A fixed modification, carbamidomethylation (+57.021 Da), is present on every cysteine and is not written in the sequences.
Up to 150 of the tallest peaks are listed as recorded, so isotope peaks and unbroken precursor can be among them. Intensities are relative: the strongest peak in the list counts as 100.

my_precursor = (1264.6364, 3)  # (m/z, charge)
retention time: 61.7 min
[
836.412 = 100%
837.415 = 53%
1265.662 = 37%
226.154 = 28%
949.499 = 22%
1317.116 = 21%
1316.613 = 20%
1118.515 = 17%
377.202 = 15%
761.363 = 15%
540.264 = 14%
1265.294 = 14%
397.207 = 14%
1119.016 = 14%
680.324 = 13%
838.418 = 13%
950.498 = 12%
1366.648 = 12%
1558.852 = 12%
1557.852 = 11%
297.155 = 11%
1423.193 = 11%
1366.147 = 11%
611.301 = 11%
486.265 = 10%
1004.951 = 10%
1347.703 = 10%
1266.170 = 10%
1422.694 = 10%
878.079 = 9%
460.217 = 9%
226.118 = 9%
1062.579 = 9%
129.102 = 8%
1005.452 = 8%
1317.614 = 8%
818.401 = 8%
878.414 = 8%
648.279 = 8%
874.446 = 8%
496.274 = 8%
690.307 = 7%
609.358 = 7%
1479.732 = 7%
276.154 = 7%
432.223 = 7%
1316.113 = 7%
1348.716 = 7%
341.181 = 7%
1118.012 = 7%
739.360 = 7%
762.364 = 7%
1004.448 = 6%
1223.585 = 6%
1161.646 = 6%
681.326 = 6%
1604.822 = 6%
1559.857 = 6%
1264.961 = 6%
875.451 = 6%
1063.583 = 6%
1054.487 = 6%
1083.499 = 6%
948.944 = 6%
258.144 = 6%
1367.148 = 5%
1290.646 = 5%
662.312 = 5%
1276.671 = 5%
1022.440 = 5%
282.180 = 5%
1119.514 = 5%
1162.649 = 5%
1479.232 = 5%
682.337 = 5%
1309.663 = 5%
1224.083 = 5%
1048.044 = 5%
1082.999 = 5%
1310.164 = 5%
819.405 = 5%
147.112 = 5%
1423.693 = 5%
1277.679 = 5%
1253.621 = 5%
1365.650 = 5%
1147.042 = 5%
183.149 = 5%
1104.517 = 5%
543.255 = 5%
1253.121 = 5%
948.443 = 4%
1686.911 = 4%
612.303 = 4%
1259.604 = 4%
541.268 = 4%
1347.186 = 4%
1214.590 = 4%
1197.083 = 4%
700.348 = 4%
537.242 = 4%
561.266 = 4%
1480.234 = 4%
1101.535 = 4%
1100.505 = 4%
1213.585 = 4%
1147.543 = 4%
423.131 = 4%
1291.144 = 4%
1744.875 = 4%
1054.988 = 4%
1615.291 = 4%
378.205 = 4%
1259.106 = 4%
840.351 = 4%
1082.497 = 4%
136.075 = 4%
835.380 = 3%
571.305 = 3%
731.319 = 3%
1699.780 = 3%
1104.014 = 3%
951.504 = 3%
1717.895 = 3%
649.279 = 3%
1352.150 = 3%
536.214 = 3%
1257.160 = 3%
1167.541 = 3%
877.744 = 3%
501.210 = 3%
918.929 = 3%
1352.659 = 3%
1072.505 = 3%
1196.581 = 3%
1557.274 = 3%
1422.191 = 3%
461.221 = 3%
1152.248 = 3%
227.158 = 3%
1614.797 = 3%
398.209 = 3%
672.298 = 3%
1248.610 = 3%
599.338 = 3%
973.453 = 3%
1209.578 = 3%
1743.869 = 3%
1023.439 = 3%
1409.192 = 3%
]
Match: (-17.03)-QDLPKDCFIIYQGHHGDVGAPIADVILPGAAYTEK (99%)
Mods: cyclisation to pyroglutamate on the N-terminus
Molecular formula: C172H259N43O52S
Theoretical neutral mass: 3790.8665 Da
Precursor mass error: +5.5 ppm
Explained intensity: 69%
Protein match: NADH-ubiquinone oxidoreductase 75 kDa subunit, mitochondrial (NDUFS1, P28331)
Protein positions: 558-592
Taxon: Homo sapiens
Observed mass: 3790.887 Da
Assignments: 129.102 = y1-H2O; 136.075 = immonium Y; 147.112 = y1; 226.118 = internal GAP; 226.154 = internal PK; 227.158 = internal PK M+1; 258.144 = y2-H2O; 276.154 = y2; 282.180 = internal API; 297.155 = internal PGAA; 341.181 = internal PKD; 377.202 = y3; 378.205 = y3 M+1; 397.207 = internal PIAD; 398.209 = internal PIAD M+1; 423.131 = internal DCF; 460.217 = internal PGAAY; 461.221 = internal PGAAY M+1; 496.274 = internal PIADV; 501.210 = internal PKDC; 536.214 = internal DCFI; 540.264 = y4; 541.268 = y4 M+1; 561.266 = internal PGAAYT; 609.358 = internal PIADVI; 611.301 = y5; 612.303 = y5 M+1; 648.279 = internal PKDCF; 649.279 = internal PKDCF M+1; 662.312 = b6-H2O; 680.324 = b6; 681.326 = b6 M+1; 739.360 = y7; 761.363 = internal PKDCFI; 762.364 = internal PKDCFI M+1; 818.401 = y8-H2O; 819.405 = y8-H2O M+1; 836.412 = y8; 837.415 = y8 M+1; 838.418 = y8 M+2; 840.351 = b7; 949.499 = y9; 950.498 = y9 M+1; 951.504 = y9 M+2; 1004.448 = b17++; 1004.951 = b17++ M+1; 1005.452 = b17++ M+2; 1062.579 = y10; 1063.583 = y10 M+1; 1072.505 = a9; 1082.497 = b19++; 1082.999 = b19++ M+1; 1083.499 = b19++ M+2; 1100.505 = b9; 1118.012 = b20++; 1118.515 = b20++ M+1; 1119.016 = b20++ M+2; 1119.514 = b20++ M+3; 1161.646 = y11; 1162.649 = y11 M+1; 1213.585 = b10; 1214.590 = b10 M+1; 1276.671 = y12; 1277.679 = y12 M+1; 1316.113 = b24++; 1316.613 = b24++ M+1; 1317.116 = b24++ M+2; 1317.614 = b24++ M+3; 1347.703 = y13; 1348.716 = y13 M+1; 1365.650 = b25++; 1366.147 = b25++ M+1; 1366.648 = b25++ M+2; 1367.148 = b25++ M+3; 1422.191 = b26++; 1422.694 = b26++ M+1; 1423.193 = b26++ M+2; 1423.693 = b26++ M+3; 1557.852 = y15; 1558.852 = y15 M+1; 1559.857 = y15 M+2

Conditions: Sampled organism(s): Homo sapiens. Sample details: clinical group: histologically normal; time: fetal; material: heart; extract: basic reversed-phase peptide fractionation; method: basic reversed-phase fractionation, LTQ Orbitrap Elite; fraction: 28. Proteins were cut into peptides with trypsin. MS2 fragmentation method: HCD.